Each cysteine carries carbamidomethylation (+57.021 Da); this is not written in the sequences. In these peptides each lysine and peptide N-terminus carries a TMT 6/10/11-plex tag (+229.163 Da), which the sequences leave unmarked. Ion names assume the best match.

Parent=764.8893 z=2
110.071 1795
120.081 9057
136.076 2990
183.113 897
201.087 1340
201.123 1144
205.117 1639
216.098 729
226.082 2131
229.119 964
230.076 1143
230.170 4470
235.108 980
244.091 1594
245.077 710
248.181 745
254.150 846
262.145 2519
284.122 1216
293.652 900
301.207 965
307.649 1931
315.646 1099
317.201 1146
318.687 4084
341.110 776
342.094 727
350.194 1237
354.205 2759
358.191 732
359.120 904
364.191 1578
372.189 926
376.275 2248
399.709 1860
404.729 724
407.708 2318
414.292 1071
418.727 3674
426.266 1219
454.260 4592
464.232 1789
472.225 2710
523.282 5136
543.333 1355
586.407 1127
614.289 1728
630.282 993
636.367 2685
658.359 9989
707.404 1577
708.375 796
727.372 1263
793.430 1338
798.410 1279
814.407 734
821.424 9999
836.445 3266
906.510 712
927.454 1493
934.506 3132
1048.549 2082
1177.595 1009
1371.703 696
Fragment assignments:
y2 +SV: 205.12
b1 +A: 301.21
b2 +I: 414.29
b3 +E: 543.33
b4 +D: 658.36
b5 +Y: 821.42
b6 +I: 934.51
b7 +N: 1048.55
b8 +E: 1177.60
a5: 793.43
a6: 906.51
imm(F): 120.08
imm(Y): 136.08
tag ion: 230.17
Peptide matches:
1. AIEDYINEFSV, 99%
Modifications: only the fixed ones; Precursor mass error: -1.3 ppm; Explained intensity: 38%; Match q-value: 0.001; Protein: Complement component C9 (C9, P02748); Neutral mass: 1527.764 Da; Cleavage: one end was not made by the enzyme; Residues the ladder does not order: S10-V11

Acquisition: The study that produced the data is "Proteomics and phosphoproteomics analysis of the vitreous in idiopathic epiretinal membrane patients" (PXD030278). Source species: Homo sapiens. Sample conditions: material: vitreous humor. Enzyme used for proteolysis: trypsin. MS instrument: Orbitrap Exploris 480 | fragmentation: HCD.